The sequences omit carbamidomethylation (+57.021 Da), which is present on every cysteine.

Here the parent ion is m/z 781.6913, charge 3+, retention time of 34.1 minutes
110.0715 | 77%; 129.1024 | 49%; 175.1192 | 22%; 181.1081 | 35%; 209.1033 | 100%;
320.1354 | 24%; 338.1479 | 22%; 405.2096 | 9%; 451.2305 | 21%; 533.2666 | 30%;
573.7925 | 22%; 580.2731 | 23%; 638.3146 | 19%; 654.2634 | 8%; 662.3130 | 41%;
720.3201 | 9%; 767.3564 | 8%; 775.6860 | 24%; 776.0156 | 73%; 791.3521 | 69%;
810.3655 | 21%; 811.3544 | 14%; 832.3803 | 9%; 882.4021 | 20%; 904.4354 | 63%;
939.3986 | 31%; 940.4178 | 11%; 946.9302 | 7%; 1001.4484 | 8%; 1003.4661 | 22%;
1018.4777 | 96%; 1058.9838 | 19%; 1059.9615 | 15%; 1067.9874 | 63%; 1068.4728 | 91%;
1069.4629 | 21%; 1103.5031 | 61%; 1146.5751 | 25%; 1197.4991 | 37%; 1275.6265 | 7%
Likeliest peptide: HAELETEEEEKNLEEQTER
Confidence: almost certain
Calculated mass: 2342.0510 Da
Bonds covered: 16 of 18
Species: Homo sapiens
Neutral mass: 2342.052 Da
Fragment ions: H immonium (110.0715), y1 (175.1192), a2 (181.1081), b2 (209.1033), b3-H2O (320.1354), b3 (338.1479), y3 (405.2096), b4 (451.2305), y4 (533.2666), y9++ (573.7925), b5 (580.2731), y10++ (638.3146), y5 (662.3130), b12++ (720.3201), y12++ (767.3564), parent-H2O+++ (775.6860), parent-NH3+++ (776.0156), y6 (791.3521), b7 (810.3655), b14-H2O++ (832.3803), y14++ (882.4021), y7 (904.4354), b8 (939.3986), y15++ (946.9302), y8-NH3 (1001.4484), y16++ (1003.4661), y8 (1018.4777), y17-H2O++ (1058.9838), y17++ (1067.9874), y18++ (1103.5031), y9 (1146.5751), b10 (1197.4991), y10 (1275.6265)

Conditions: The sample was sourced from Homo sapiens. Fragmentation used: HCD.